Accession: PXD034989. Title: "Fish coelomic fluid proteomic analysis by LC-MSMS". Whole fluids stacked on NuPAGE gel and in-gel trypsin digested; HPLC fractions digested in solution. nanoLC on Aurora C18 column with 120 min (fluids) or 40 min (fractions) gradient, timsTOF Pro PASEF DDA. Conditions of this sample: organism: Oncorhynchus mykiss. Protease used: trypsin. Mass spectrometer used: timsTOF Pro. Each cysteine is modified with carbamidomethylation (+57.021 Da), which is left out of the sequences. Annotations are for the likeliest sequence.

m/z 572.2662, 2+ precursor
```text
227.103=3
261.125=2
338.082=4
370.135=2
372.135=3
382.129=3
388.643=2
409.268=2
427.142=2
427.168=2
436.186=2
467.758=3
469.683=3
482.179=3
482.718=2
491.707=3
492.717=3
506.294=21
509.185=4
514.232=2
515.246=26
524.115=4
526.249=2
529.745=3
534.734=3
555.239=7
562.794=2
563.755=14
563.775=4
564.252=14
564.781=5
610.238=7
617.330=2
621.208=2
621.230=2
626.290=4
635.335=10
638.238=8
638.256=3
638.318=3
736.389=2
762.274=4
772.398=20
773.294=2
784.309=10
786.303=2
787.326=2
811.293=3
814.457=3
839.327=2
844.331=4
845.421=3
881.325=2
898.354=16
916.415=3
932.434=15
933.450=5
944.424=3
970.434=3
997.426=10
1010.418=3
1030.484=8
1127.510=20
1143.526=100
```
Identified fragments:
  506.294 y4
  635.335 y5 +E
  772.398 y6 +H
  932.434 y7 +C
  515.246 y8(2+) +P
  372.135 b3 +NPC
  509.185 b4 +H
  638.238 b5 +E
  898.354 b7 +PY
  997.426 b8 +V
  617.330 y5-18
  621.208 b5-17
  881.325 b7-17
  610.238 a5
  563.755 precursor-17(2+)
  1143.526 precursor
  427.142 CHE internal
  784.309 PCHEPY internal
  564.252 precursor-17(2+)+i
Shortlist:
  NPCHEPYVK (near certain)
Explained intensity: 64% | Precursor neutral mass: 1142.518 Da | Order not fixed by the main ion series: P6-Y7